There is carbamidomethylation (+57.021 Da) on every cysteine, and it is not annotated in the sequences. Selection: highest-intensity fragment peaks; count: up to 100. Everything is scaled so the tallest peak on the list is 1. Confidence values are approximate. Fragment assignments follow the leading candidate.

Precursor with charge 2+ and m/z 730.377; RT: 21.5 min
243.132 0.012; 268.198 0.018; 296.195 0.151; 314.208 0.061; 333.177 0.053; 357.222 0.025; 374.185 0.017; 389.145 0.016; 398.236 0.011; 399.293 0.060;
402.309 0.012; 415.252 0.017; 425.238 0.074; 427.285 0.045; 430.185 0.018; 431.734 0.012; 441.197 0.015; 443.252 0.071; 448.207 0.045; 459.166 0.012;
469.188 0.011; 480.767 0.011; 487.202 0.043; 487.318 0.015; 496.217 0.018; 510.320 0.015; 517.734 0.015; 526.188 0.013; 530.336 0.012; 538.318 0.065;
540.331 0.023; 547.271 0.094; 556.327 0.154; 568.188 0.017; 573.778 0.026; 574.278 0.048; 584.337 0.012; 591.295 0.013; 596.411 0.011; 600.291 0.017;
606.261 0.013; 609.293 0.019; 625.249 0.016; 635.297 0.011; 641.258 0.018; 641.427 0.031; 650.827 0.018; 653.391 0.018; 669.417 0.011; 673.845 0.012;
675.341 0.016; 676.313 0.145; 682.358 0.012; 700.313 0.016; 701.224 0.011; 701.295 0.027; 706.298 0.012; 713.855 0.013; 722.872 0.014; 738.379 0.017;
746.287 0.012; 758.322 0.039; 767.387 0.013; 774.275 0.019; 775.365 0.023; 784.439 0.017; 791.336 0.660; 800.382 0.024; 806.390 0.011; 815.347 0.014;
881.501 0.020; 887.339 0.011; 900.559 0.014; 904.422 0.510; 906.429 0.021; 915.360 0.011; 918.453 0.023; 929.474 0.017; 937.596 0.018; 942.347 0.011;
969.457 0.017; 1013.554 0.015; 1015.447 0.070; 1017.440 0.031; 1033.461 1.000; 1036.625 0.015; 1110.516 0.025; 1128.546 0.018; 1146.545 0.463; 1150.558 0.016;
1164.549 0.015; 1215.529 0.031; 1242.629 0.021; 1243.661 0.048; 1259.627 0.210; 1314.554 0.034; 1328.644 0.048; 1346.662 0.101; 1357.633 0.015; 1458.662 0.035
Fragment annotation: 333.18 y3; 448.21 y4; 547.27 y5; 676.31 y6; 791.34 y7; 904.42 y8; 1033.46 y9; 1146.55 y10; 573.78 y10²⁺; 1259.63 y11; 1346.66 y12; 673.85 y12²⁺; 314.21 b3; 427.29 b4; 556.33 b5; 669.42 b6; 784.44 b7; 430.19 y4-H2O; 1015.45 y9-H2O; 1128.55 y10-H2O; 1328.64 y12-H2O; 296.20 b3-H2O; 538.32 b5-H2O; 399.29 a4; 243.13 int(IE); 487.20 int(EIDE)
Ranked matches:
* ISIIEIDEVDGEK: near certain
Modified residues: none | Calculated monoisotopic mass: 1458.7454 Da | Matched intensity: 74% | Termini: one end was not made by the enzyme | Order not shown by the fragments: G11-K13

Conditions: Proteins were proteolysed with trypsin. The instrument used was timsTOF Pro.